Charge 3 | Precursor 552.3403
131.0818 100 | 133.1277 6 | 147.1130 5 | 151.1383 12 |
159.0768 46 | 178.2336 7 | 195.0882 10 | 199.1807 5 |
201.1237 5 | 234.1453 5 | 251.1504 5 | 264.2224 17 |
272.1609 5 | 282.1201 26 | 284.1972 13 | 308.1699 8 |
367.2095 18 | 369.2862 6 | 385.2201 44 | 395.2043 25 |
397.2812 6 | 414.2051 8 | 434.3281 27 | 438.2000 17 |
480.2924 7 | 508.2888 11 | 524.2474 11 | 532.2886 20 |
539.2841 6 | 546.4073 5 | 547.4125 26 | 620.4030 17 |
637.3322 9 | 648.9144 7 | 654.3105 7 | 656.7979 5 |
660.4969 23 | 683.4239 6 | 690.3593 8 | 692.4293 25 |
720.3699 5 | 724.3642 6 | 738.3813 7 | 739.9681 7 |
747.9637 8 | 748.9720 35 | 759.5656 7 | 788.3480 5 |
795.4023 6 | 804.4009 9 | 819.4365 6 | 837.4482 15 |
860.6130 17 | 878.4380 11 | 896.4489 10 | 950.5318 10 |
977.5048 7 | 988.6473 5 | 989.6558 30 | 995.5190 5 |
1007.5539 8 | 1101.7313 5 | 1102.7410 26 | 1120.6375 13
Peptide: SALSGHLETVILGLLK(+4) (99%)
PTMs: a SILAC label on K16; Elemental formula: C75H127[2H]4N19O22; Calculated mass: 1653.9967 Da; Precursor mass error: +1.4 ppm; Share of listed intensity explained: 65%; Bond coverage: 13 of 15; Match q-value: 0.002; Residues the ladder does not order: S1-A2, G13-L14
Explained peaks:
131.0818: a2
133.1277: y1-H2O
151.1383: y1
159.0768: b2
195.0882: GH internal
201.1237: LS internal
251.1504: HL internal
264.2224: y2
272.1609: b3
282.1201: SGH internal
284.1972: ILG internal
308.1699: GHL internal
395.2043: LSGH internal
397.2812: ILGL internal
434.3281: y4
547.4125: y5
620.4030: y11++
648.9144: y12++
660.4969: y6
683.4239: y13-H2O++
692.4293: y13++
739.9681: y14-H2O++
748.9720: y14++
759.5656: y7
795.4023: b8
860.6130: y8
878.4380: b9-H2O
896.4489: b9
977.5048: b10-H2O
989.6558: y9
995.5190: b10
1102.7410: y10

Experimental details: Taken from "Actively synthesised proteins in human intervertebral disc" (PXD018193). Organism: Homo sapiens. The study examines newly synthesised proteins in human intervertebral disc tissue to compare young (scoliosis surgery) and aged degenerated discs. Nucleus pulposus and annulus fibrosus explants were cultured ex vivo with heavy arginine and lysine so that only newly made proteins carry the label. The sample: material: nucleus pulposus; clinical group: adolescent idiopathic scoliosis (young, non-degenerated); treatment: ex vivo explant culture with heavy arginine and lysine in hypoxia (1% oxygen); time: 7 days; medium: arginine- and lysine-free alpha-MEM with 10% dialysed FBS, Arg6 and Lys4. Digestion enzyme: trypsin. Fragment spectra were generated by HCD and measured on Orbitrap Fusion Lumos.